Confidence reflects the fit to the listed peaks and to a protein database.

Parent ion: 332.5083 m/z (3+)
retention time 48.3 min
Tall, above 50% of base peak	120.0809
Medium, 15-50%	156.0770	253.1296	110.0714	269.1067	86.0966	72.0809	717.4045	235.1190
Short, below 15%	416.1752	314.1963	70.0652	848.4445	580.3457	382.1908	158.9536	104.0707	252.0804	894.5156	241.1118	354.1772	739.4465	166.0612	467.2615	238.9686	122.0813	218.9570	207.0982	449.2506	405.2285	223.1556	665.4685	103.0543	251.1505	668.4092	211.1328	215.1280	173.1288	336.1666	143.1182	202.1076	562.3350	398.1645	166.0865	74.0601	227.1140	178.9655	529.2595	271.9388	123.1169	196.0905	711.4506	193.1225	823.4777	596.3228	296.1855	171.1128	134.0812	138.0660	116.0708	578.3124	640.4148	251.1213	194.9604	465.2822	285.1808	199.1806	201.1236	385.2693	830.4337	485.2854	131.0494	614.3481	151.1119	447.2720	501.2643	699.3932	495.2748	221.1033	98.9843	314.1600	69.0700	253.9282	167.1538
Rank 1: FMHILTPH
How sure: 99%
Modifications: none
Molecular formula: C47H70N12O10S
Calculated monoisotopic mass: 994.5059 Da
Error: -2.8 ppm
Share of listed intensity explained: 71%
Cleavages seen: 7 of 7
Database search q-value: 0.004
Species: Homo sapiens
Neutral mass: 994.503 Da
Order not shown by the fragments: none
Peaks accounted for:
70.07 → Imm-P
74.06 → Imm-T
86.10 → Imm-L/I
110.07 → Imm-H
120.08 → Imm-F
138.07 → y1-18
156.08 → y1
223.16 → internal HI-28
235.12 → y2-18
241.11 → internal MH-28
251.12 → a2
251.15 → internal HI
253.13 → y2
269.11 → internal MH
336.17 → y3-18
354.18 → y3
382.19 → internal MHI
398.16 → b3-18
416.18 → b3
449.25 → y4-18
465.28 → internal HILT
467.26 → y4
495.27 → internal MHIL
501.26 → a4
529.26 → b4
562.34 → y5-18
580.35 → y5
699.39 → y6-18
717.40 → y6
830.43 → y7-18
848.44 → y7

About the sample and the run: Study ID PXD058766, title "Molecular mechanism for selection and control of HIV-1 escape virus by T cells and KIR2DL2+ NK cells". Species listed for the study: Homo sapiens and Human immunodeficiency virus 1. Sample details: strain: CD4.221-C*12:02; material: B lymphoblastoid cells; treatment: HIV-1 NL4-3 PolV472A infection; genotype: virus Pol V472A mutant; time: 3 days post infection; extract: HLA class I peptides (W6/32 immunoprecipitation); fraction: even fraction pool. Protease digestion: not performed. Instrument | Q Exactive HF.